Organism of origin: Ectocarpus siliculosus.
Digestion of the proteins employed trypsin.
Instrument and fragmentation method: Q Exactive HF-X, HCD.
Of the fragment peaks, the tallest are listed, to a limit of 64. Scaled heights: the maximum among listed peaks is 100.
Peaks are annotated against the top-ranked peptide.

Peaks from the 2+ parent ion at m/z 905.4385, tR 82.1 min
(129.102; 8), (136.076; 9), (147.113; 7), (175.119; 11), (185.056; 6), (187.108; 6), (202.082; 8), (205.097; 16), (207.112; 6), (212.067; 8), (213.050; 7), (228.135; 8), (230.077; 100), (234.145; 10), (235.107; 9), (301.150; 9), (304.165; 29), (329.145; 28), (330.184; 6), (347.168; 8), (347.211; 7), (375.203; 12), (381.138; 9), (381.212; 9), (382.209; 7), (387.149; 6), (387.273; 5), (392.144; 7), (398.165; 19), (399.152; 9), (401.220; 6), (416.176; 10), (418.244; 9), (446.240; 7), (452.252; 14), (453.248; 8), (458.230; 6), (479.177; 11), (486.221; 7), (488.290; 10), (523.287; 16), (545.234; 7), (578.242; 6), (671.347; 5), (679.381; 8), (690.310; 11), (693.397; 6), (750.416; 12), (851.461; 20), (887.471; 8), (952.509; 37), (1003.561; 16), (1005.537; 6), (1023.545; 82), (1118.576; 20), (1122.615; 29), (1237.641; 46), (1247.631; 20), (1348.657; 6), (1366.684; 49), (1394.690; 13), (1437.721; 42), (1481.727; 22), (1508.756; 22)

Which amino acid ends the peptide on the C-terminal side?
It is lysine (K).

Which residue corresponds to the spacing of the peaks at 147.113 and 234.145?
The match is serine (S): gap 87.032, residue mass 87.032.

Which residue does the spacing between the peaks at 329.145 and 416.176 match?
Measured gap 87.031 versus residue mass 87.032: a match to serine (S).

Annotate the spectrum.
y1 +K (147.113), y2 +S (234.145), y3 +F (381.212), y4 +A (452.252), y5 +A (523.287), y7 +GL (693.397), y10 +VPN (1003.561), y11 +D (1118.576), y12 +E (1247.631), y13 +F (1394.690), y14 +S (1481.727), b2 +DN (230.077), b3 +V (329.145), b4 +S (416.176), y1-H2O (129.102), y9-NH3 (887.471), b2-H2O (212.067), b2-NH3 (213.050), b4-H2O (398.165), b4-NH3 (399.152), b5-H2O (545.234), a2 (202.082), a3 (301.150), int(PNGL) (382.209), int(FED) (392.144), int(PNGLA) (453.248), int(SFED) (479.177)

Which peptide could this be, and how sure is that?
* DNVSFEDVPNGLAAFSK 99%

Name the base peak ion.
For m/z 230.077, the assignment is b2: the first 2 residues (DN), charge 1+.

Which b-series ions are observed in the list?
b2, b3 and b4.

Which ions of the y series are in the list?
y1, y2, y3, y4, y5, y7, y10, y11, y12, y13 and y14.